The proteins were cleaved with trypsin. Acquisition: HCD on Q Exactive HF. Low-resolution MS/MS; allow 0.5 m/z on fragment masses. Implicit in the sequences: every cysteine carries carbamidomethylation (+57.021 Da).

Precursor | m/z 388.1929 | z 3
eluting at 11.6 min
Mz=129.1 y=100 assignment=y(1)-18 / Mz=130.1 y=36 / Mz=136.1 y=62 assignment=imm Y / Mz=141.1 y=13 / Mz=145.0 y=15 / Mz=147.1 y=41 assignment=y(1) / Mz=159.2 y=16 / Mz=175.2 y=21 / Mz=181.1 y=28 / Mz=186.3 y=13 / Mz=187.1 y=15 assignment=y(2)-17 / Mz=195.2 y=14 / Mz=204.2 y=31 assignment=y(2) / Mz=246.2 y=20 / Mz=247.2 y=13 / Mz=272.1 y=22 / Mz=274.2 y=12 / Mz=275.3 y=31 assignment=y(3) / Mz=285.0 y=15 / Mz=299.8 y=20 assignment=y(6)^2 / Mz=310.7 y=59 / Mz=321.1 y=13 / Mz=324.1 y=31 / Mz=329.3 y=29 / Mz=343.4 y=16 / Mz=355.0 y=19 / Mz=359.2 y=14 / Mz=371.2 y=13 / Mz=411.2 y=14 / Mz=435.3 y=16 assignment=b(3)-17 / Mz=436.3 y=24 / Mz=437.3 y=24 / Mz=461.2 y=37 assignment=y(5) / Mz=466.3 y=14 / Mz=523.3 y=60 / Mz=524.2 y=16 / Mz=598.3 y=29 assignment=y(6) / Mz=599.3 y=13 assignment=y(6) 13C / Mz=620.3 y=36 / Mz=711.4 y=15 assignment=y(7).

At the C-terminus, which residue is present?
The residue is lysine (K).

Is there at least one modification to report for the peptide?
No, there is none to report.

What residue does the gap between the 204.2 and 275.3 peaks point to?
The difference is 71.1, which corresponds to alanine (A), residue mass 71.0.

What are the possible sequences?
KYCLHGEAGK - almost certain

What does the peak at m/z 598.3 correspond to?
Ion: y(6). m/z: 598.3. Corresponds to the last 6 residues (HGEAGK), charge 1+.

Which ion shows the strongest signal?
m/z 129.1, ion y(1)-18, the last residue (K), charge 1+ after loss of water.

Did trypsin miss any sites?
1; cleavage was missed after K1.

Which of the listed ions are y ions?
y1, y2, y3, y5, y6 and y7.